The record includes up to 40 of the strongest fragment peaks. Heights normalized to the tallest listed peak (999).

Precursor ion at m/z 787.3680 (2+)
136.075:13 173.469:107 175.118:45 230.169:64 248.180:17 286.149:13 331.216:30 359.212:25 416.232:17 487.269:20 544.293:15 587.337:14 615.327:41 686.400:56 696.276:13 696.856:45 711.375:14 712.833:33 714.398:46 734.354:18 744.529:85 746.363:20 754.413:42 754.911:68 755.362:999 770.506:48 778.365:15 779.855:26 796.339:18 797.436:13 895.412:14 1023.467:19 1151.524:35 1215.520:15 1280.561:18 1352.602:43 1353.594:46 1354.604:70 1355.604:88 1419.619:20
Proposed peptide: (+229.16)-EGAGAVM(+15.99)C(+57.02)SYQR (highly likely, 90%)
Modifications: a TMT 6/10/11-plex tag on the N-terminus, oxidation on M7 and carbamidomethylation on C8; Formula: C61[13C]4H105N18[15N]O22S2; Theoretical neutral mass: 1572.7228 Da; Mass error: -0.8 ppm; Explained intensity: 66%; Cleavages seen: 7 of 11; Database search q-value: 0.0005; Source protein: Beta-glucosidase cel3A (CTHT_0046670, G0S9P9); Neutral mass: 1572.721 Da; Residues whose order the peaks leave open: M7-Q11
Peak assignments:
- parent-CH4SO²⁺, 755.362
- whole tag, 230.169
- a6, 686.400
- b6, 714.398
- y1, 175.118
- b5, 615.327
- y11-CH4SO, 1151.524
- a1, 331.216
- b1, 359.212
- b3, 487.269
- y9-CH4SO, 1023.467
- y6-CH4SO, 796.339
- b2, 416.232
- y11, 1215.520
- b4, 544.293
- parent-H2O²⁺, 778.365
- y7-CH4SO, 895.412
- a5, 587.337
- b7-CH4SO, 797.436
- y5-NH3, 696.276
- Imm-Y, 136.075
- y2-NH3, 286.149

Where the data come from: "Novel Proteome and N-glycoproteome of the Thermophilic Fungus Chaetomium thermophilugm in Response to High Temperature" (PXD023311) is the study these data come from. Organism: Thermochaetoides thermophila. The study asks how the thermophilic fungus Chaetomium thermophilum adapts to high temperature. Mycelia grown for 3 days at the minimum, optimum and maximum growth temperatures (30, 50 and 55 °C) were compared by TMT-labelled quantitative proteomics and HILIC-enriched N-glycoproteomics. Sample details: strain: CGMCC 3.17990; material: mycelium; medium: CCM medium; time: 3 days growth; temperature: 30, 50 and 55 °C mixed in one TMT set; fraction: 1. The digest was prepared with trypsin. Acquired on Q Exactive Plus with HCD.